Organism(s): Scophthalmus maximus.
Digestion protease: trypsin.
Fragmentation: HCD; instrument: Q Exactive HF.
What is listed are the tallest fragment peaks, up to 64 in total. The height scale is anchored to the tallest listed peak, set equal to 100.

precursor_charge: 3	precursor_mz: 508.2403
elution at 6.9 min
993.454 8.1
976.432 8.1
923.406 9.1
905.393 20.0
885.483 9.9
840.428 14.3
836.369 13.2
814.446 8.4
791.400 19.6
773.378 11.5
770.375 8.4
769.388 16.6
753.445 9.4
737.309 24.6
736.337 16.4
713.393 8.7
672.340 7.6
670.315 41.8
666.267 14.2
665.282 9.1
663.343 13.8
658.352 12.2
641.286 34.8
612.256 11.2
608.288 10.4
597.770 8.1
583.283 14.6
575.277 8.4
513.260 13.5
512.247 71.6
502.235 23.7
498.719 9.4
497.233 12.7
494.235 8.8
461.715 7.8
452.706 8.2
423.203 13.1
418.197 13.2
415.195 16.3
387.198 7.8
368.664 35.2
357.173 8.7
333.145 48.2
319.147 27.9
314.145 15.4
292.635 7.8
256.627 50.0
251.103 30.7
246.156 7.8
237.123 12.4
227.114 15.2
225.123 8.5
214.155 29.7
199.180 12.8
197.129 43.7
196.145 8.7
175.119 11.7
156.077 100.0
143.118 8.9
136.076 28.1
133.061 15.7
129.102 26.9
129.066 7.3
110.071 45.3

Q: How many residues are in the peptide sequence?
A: Length: 15 residues.

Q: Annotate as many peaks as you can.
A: H immonium (110.07); y1 (156.08); a2 (214.16); b2-NH3 (225.12); y2 (227.11); y5²⁺ (256.63); y3 (314.15); b6-H2O²⁺ (333.15); b7-H2O²⁺ (368.66); y4 (415.20); b8-H2O²⁺ (418.20); b9-H2O²⁺ (461.72); y5-H2O (494.24); b10-H2O²⁺ (497.23); precursor-H2O³⁺ (502.24); y5 (512.25); y6 (583.28); y12²⁺ (597.77); y13²⁺ (641.29); b6-H2O (665.28); b6-NH3 (666.27); y7 (670.32); b7-NH3 (737.31); y8 (769.39); b8-NH3 (836.37); y9 (840.43); b9-NH3 (923.41); b10-H2O (993.45)

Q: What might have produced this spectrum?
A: QLSC[+57.0215]GHAVSAPTSAH
Confidence: secure

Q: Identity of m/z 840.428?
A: The identity of the m/z 840.428 peak is y9: the last 9 residues (AVSAPTSAH), charge 1+.